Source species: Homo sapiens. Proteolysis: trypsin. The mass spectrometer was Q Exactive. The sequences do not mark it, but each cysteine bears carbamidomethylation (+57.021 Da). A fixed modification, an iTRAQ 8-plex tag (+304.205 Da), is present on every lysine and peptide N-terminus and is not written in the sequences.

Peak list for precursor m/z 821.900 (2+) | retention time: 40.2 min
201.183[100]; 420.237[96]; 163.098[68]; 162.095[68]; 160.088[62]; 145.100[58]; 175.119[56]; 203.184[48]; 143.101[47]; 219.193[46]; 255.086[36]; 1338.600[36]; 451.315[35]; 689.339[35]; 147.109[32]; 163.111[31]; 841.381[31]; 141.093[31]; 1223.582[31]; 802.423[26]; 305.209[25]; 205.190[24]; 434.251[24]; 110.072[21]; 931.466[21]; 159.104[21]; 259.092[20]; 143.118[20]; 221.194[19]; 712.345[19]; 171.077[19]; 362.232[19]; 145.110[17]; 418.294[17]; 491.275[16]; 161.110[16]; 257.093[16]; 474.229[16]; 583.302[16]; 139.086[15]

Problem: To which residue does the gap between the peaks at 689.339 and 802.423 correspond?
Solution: The peaks are 113.084 apart, matching leucine or isoleucine (L/I) with residue mass 113.084.

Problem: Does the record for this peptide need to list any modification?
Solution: No modification to report.

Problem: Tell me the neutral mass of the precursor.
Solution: From (m/z − 1.00728) × 2 we get 1641.785 Da.

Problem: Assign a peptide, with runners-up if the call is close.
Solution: DYEEIGPSICR
Certainty: 99%

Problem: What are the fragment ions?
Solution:
* 175.12 = y1
* 420.24 = b1
* 583.30 = b2
* 689.34 = y6
* 712.35 = b3
* 802.42 = y7
* 841.38 = b4
* 931.47 = y8

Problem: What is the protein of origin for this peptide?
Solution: Actin-related protein 3 (ACTR3, P61158), residues 399 to 409.